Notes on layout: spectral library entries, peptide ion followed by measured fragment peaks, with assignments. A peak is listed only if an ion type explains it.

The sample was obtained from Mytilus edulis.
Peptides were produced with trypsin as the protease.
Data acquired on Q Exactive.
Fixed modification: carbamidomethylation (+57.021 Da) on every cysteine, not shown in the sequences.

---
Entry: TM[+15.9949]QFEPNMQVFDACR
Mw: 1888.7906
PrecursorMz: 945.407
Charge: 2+
mz: [175.1181, 249.0898, 313.1500, 377.1468, 406.1844, 521.2132, 668.2772, 767.3393, 895.4085, 1237.5397, 1366.5934, 1513.6538, 1624.6862, 1641.7295]
rel_int: [695, 1520, 416, 1304, 1786, 416, 1212, 418, 514, 10000, 2142, 1346, 546, 484]
label: ["y1", "b2", "b3-CH4SO", "b3", "y3", "y4", "y5", "y6", "y7", "y10", "y11", "y12", "y13-NH3", "y13"]
Match probability: 99%